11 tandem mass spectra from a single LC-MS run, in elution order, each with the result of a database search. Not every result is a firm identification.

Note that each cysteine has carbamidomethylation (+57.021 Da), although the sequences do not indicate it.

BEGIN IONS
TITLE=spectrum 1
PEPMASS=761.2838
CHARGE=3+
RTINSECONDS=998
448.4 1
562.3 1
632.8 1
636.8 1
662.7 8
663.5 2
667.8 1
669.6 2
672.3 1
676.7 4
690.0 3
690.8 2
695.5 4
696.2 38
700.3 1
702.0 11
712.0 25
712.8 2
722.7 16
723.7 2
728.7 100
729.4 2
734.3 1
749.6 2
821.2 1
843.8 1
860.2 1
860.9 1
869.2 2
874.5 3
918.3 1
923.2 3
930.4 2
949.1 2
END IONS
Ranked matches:
1. LRS[+79.9663]PS[+79.9663]NDS[+79.9663]AHRSGDDQGSR: 45%
2. LRS[+79.9663]PS[+79.9663]NDSAHRS[+79.9663]GDDQGSR: 25%
3. LRS[+79.9663]PSNDS[+79.9663]AHRS[+79.9663]GDDQGSR: 10%
The doubt is over which residue is modified.
Observed mass: 2280.830 Da
Peak labels under the best match: y12^2+ at 676.7, y16^2+ at 923.2, y16-H3PO4^2+ at 874.5, b11-NH3^2+ or b11-H2O^2+ at 722.7, prec-H3PO4^3+ at 728.7

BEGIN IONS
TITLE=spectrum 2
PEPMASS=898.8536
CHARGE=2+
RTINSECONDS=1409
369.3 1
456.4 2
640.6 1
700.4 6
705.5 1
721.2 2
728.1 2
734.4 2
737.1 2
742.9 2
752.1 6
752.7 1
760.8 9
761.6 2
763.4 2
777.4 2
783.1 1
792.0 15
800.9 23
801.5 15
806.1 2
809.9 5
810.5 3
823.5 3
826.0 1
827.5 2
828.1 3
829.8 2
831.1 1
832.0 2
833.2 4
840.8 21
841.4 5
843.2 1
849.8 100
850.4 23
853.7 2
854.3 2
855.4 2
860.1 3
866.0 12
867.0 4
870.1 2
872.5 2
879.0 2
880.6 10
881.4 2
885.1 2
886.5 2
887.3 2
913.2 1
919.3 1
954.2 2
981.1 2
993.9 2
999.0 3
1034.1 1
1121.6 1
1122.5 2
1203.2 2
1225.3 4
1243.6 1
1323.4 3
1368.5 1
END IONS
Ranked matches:
1. RRS[+79.9663]PSVS[+79.9663]S[+79.9663]PEPTEK: 50%
2. RRS[+79.9663]PS[+79.9663]VSS[+79.9663]PEPTEK: 35%
The doubt is over which residue is modified.
Protein's organism: Mus musculus; Observed mass: 1795.693 Da
Peak labels under the best match: y6 at 700.4, y12^2+ at 742.9, b6 at 763.4, b10 at 1323.4, y10-H3PO4 at 1122.5, b10-H3PO4 at 1225.3, prec-H3PO4^2+ at 849.8

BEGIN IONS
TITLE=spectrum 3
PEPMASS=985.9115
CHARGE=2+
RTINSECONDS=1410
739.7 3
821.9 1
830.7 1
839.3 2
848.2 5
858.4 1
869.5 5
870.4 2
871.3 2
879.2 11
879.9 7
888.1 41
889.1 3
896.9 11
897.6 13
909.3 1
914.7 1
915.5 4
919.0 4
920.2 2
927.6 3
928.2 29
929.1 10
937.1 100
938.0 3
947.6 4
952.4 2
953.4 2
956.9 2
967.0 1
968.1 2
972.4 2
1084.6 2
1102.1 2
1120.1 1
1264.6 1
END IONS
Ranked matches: unassigned
Observed mass: 1969.808 Da

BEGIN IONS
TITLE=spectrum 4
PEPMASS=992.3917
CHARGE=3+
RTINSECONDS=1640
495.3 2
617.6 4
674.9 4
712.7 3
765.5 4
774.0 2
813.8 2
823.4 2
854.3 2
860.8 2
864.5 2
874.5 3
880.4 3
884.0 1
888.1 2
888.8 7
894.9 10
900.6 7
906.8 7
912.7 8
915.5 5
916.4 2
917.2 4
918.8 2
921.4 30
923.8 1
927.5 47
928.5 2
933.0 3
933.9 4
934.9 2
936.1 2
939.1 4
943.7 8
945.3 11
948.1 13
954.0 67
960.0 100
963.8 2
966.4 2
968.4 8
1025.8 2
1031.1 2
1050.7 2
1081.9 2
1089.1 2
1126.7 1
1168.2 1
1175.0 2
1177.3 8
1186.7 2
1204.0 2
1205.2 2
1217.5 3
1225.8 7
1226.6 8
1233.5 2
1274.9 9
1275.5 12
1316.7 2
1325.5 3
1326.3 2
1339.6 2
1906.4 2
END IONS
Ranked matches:
1. NLAKPGVTS[+79.9663]TS[+79.9663]DS[+79.9663]EDEDDQEGEKKR: 35%
2. NLAKPGVT[+79.9663]STS[+79.9663]DS[+79.9663]EDEDDQEGEKKR: 20%
3. NLAKPGVT[+79.9663]S[+79.9663]TSDS[+79.9663]EDEDDQEGEKKR: 15%
4. NLAKPGVTST[+79.9663]S[+79.9663]DS[+79.9663]EDEDDQEGEKKR: 10%
The doubt is over which residue is modified.
Observed mass: 2974.153 Da
Peak labels under the best match: y7 at 874.5, y11^2+ at 674.9, y14^2+ at 880.4, y21^2+ at 1274.9, y13-H3PO4^2+ at 774.0, y17-H2O^2+ at 1089.1, y20-H3PO4^2+ at 1177.3, y20-H2O^2+ at 1217.5, y23-H3PO4^2+ at 1325.5, b14-H3PO4^2+ at 765.5, b16-H2O^2+ at 927.5, b17-H3PO4^2+ at 945.3, prec-H3PO4^3+ at 960.0

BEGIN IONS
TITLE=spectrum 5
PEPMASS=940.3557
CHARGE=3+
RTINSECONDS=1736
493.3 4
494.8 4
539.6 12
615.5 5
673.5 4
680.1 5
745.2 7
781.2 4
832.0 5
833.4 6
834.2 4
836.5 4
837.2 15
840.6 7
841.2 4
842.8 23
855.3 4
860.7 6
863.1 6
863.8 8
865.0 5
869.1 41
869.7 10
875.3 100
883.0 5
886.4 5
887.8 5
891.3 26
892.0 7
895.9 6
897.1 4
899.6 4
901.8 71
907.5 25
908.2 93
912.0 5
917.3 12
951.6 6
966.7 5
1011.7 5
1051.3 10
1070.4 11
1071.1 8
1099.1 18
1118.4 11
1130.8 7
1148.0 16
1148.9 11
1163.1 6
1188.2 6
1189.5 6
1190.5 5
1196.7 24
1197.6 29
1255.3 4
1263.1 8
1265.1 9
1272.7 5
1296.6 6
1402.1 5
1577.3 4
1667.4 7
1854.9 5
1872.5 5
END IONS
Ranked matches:
1. NLAKPGVTS[+79.9663]TS[+79.9663]DS[+79.9663]EDEDDQEGEKK: 50%
2. NLAKPGVT[+79.9663]STS[+79.9663]DS[+79.9663]EDEDDQEGEKK: 15%
3. NLAKPGVTST[+79.9663]S[+79.9663]DS[+79.9663]EDEDDQEGEKK: 15%
4. NLAKPGVTS[+79.9663]T[+79.9663]SDS[+79.9663]EDEDDQEGEKK: 5%
The doubt is over which residue is modified.
Protein's organism: Mus musculus; Observed mass: 2818.045 Da
Peak labels under the best match: y7 at 833.4, y9^2+ at 539.6, y17^2+ at 1070.4, y20^2+ at 1196.7, y21^3+ at 841.2, y22^2+ at 1296.6, b18^2+ at 1051.3, y14-H3PO4^2+ at 837.2, y18-H3PO4^2+ at 1071.1, y20-H3PO4^2+ at 1148.0, y23-H3PO4^3+ at 869.7, b10-H3PO4 at 951.6, b11-H3PO4 at 1118.4, b20-H3PO4^2+ at 1130.8, prec-H3PO4^3+ at 908.2

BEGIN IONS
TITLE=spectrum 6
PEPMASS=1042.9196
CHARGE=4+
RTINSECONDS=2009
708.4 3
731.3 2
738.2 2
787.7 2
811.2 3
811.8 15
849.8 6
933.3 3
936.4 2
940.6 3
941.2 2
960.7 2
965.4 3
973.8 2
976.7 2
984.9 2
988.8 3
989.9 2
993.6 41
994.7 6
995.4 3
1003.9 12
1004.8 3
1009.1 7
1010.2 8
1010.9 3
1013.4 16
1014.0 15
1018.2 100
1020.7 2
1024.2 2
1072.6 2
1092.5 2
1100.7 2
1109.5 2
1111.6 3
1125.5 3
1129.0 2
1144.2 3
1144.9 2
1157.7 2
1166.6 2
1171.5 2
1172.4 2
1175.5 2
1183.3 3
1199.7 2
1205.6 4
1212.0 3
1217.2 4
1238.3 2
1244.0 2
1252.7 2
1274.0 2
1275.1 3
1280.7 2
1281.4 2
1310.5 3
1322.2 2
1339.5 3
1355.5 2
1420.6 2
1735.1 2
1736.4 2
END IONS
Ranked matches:
1. VLQDS[+79.9663]DS[+79.9663]EAEDRDDAPEKPTYDDSAEDTQENLHSGK at M+2: 45%
2. VLQDS[+79.9663]DSEAEDRDDAPEKPT[+79.9663]YDDSAEDTQENLHSGK at M+2: 5%
3. VLQDS[+79.9663]DSEAEDRDDAPEKPTYDDS[+79.9663]AEDTQENLHSGK at M+2: 5%
4. VLQDS[+79.9663]DSEAEDRDDAPEKPTYDDSAEDTQENLHS[+79.9663]GK at M+2: 5%
The doubt is over which residue is modified.
Observed mass: 4167.649 Da (M+2 peak)
Peak labels under the best match: y9 at 1013.4, y13^2+ at 708.4, y18^2+ at 1003.9, y22^3+ at 811.8, b6 at 738.2, b26^3+ at 1014.0, b8-H3PO4 at 936.4, prec-H3PO4^4+ at 1018.2

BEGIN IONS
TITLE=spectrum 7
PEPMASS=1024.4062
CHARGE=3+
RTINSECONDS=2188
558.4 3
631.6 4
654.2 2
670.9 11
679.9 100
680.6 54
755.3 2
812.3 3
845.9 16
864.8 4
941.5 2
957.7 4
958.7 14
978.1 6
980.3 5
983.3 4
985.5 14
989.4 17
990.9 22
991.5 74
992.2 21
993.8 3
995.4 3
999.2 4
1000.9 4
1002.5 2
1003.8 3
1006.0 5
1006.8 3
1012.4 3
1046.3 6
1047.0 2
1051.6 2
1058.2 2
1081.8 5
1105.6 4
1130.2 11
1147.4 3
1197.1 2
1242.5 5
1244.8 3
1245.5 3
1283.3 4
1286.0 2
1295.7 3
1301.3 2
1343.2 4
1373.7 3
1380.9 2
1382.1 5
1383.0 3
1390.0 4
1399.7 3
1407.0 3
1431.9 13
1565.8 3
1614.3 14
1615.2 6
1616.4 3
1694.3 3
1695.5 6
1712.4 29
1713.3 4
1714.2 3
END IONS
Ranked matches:
1. AHDEEDDS[+79.9663]DGDDSEDPRGSSSTEGLVLR at M+1: 95%
Observed mass: 3070.197 Da (M+1 peak); Order not shown by the fragments: A1-H2, D3-D7, S8-D9, G10-D12, S13-D15, P16-R17, G18-G24, L25-R28
Peak labels: y11 at 1105.6, y13^2+ at 679.9, y16^2+ at 845.9, y19^2+ at 989.4, y21^2+ at 1130.2, y26^2+ at 1431.9, b7 at 812.3, b15 at 1712.4, b17^2+ at 983.3, b24^2+ at 1286.0, b12-H3PO4 at 1283.3, b15-H3PO4 at 1614.3, b26-H3PO4^2+ at 1343.2, b27-H3PO4^2+ at 1399.7, prec-H3PO4^3+ at 991.5, b15-H3PO4 isotope at 1615.2, b15 isotope at 1713.3

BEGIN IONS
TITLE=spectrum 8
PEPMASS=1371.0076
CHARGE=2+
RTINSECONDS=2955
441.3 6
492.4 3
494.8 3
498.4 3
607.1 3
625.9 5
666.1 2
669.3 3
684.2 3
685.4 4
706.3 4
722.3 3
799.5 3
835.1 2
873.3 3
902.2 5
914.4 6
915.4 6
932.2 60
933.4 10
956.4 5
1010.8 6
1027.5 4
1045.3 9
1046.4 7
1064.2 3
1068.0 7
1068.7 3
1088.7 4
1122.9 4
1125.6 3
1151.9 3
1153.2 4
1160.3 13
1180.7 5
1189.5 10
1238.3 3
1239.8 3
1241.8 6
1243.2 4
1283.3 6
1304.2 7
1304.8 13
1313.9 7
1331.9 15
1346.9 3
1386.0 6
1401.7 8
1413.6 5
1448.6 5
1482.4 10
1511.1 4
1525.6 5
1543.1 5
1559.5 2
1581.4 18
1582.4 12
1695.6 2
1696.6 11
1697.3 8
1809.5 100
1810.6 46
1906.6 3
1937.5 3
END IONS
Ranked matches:
1. FSEMMDHMGGDEDVDLPEVDGADDD: 99%
Protein's organism: Mus musculus; Observed mass: 2740.001 Da; Specificity: one end was not made by the enzyme; Order not shown by the fragments: F1-D11, E12-D13, D20-D24
Peak labels: y6 at 607.1, y7 at 706.3, y8 at 835.1, y9 at 932.2, y10 at 1045.3, y11 at 1160.3, b11 at 1238.3, b13 at 1482.4, b14 at 1581.4, b15 at 1696.6, b16 at 1809.5, b17 at 1906.6, b24^2+ at 1304.8, y9-H2O at 914.4, y22^2+ or b22^2+ at 1189.5, y9 isotope at 933.4, y10 isotope at 1046.4, b14 isotope at 1582.4, b16 isotope at 1810.6

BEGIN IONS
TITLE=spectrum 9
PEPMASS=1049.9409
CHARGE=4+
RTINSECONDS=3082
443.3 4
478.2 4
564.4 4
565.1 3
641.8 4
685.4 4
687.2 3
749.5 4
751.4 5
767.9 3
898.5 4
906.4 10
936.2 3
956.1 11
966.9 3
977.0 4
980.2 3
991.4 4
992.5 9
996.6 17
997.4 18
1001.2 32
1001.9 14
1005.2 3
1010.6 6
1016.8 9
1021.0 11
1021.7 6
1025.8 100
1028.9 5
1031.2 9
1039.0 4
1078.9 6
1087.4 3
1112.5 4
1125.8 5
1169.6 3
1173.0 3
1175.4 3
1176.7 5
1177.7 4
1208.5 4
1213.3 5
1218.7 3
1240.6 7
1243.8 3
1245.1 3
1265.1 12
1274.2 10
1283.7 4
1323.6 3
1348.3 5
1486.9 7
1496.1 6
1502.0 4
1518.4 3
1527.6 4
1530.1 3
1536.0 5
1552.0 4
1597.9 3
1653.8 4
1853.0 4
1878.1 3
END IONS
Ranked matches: no confident match
Observed mass: 4195.734 Da

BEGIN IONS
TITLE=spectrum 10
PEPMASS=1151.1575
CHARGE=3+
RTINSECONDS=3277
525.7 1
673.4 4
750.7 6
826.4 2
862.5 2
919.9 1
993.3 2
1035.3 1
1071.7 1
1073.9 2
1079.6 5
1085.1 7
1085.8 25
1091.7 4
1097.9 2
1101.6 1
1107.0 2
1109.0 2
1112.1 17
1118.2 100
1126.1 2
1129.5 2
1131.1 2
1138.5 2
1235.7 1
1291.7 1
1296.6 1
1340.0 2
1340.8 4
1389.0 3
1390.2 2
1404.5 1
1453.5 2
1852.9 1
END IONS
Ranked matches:
1. ASRDQDS[+79.9663]S[+79.9663]DDERALEDWVSSETTALPRPR at M+2: 15%
2. ASRDQDSS[+79.9663]DDERALEDWVSS[+79.9663]ETTALPRPR at M+2: 10%
3. ASRDQDSS[+79.9663]DDERALEDWVS[+79.9663]SETTALPRPR at M+2: 10%
4. ASRDQDSS[+79.9663]DDERALEDWVSSETT[+79.9663]ALPRPR at M+2: 5%
The doubt is over which residue is modified.
Observed mass: 3450.451 Da (M+2 peak)
Peak labels under the best match: y13^2+ at 750.7, y23^2+ at 1389.0, b6 at 673.4, y23-H3PO4^2+ at 1340.0, prec-H3PO4^3+ at 1118.2

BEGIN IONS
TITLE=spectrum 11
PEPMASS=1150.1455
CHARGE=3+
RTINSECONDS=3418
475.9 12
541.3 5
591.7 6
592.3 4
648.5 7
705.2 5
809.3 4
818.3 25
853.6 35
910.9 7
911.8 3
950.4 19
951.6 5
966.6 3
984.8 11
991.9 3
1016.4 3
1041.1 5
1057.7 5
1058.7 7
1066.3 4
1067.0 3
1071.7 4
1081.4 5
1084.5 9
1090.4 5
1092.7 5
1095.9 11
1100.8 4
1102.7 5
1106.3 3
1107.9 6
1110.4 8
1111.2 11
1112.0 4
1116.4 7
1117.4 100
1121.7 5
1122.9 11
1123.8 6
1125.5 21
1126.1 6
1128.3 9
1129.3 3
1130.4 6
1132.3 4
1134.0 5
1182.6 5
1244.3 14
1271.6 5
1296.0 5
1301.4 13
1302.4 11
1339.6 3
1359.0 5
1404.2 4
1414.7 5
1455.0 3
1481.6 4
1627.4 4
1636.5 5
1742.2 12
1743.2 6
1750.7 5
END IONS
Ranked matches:
1. GDM[+15.9949]S[+79.9663]DEDDENEFFDAPEIITMPENLGHKR at M+1: 99%
Protein's organism: Mus musculus; Observed mass: 3447.415 Da (M+1 peak); Order not shown by the fragments: G1-E6, E9-N10, E11-F12, P16-I19, P22-R29
Peak labels: y8 at 950.4, y8^2+ at 475.9, y9 at 1081.4, y9^2+ at 541.3, y10 at 1182.6, y10^2+ at 591.7, y14^2+ at 818.3, y15^2+ at 853.6, y16^2+ at 910.9, y17^2+ at 984.8, y19^2+ at 1122.9, y21^2+ at 1244.3, y22^2+ at 1301.4, y23^2+ at 1359.0, b13 at 1627.4, b14 at 1742.2, b10-H3PO4 at 1106.3, b19-H3PO4^2+ at 1084.5, prec-H3PO4^3+ at 1117.4, b14 isotope at 1743.2

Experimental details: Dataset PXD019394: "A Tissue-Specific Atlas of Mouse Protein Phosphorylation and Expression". The origin of the sample is Mus musculus. Recorded for this sample: run type: fraction series; material: testis; extract: phosphopeptides, SCX-IMAC enrichment; fraction: 12. Digestion enzyme: trypsin. Setup: LTQ Orbitrap, CID. MS2 resolution: low (0.5 m/z tolerance).